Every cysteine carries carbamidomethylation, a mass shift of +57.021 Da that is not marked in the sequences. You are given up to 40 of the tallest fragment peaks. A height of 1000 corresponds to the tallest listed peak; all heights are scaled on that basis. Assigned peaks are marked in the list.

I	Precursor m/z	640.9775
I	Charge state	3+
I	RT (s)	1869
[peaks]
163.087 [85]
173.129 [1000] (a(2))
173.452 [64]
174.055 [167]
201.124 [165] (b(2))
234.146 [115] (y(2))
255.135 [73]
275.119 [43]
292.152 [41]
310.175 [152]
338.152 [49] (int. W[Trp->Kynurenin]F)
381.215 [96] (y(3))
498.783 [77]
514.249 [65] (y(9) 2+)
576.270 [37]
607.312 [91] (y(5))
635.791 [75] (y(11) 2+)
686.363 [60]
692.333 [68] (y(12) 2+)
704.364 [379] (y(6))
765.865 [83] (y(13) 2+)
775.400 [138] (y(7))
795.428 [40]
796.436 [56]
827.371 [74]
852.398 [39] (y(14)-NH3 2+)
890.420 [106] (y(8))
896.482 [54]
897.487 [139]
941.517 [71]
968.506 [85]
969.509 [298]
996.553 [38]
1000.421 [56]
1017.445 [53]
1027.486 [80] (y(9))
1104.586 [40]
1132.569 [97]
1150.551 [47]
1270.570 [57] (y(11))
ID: SIW[Trp->Kynurenin]FINEHDAPPEFSK 90%
Modified residues: oxidation to kynurenine on W3
Mass error: +2.8 ppm
Explained intensity: 57%
Order not fixed by the main ion series: S1-I2, N6-E7, P12-E13, S15-K16

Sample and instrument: Origin (species): Fusobacterium nucleatum subsp. nucleatum ATCC 23726. The sample: strain: ATCC 23726. Digestion was done with trypsin. MS/MS on Orbitrap Fusion, fragmentation by HCD.